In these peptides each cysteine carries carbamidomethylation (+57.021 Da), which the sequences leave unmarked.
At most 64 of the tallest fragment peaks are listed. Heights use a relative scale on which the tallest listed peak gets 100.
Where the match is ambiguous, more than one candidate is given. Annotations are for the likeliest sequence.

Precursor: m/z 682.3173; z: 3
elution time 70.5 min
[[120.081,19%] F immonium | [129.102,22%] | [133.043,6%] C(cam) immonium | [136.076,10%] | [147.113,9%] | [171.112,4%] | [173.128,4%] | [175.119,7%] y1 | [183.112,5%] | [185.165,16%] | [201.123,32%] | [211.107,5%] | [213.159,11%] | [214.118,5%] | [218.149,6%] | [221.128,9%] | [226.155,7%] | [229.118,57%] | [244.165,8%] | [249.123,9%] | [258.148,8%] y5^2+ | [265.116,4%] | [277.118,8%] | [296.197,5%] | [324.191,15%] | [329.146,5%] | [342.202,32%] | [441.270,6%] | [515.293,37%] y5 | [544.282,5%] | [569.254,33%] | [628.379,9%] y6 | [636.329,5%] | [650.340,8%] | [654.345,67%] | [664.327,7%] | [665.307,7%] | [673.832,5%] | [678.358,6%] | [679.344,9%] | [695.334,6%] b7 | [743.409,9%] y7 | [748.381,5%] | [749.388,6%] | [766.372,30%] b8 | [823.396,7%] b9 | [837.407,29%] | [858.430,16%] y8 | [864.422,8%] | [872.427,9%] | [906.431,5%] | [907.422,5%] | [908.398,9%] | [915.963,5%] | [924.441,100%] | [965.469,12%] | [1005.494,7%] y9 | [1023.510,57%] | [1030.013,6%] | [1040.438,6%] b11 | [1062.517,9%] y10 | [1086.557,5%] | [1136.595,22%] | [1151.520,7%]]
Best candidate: GPKPEDAAGCGFDDLPTAAR [0.99]
PTMs: only the fixed ones
Chemical formula: C86H133N25O31S
Explained intensity: 19%
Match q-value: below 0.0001
Order not fixed by the main ion series: G1-A7, P16-A19
Further peaks fit a co-eluting peptide: EVIVSASSFNSPK (2+, m/z 682.86): 147.113 = y1 | 229.118 = b2 | 244.165 = y2 | 342.202 = b3 | 441.270 = b4 | 679.344 = y6 | 837.407 = y8 | 924.441 = y9 | 1023.510 = y10 | 1136.595 = y11

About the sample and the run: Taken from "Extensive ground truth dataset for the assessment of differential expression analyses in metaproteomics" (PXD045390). Digestion: trypsin. Which instrument and fragmentation? Orbitrap Exploris 480 and HCD.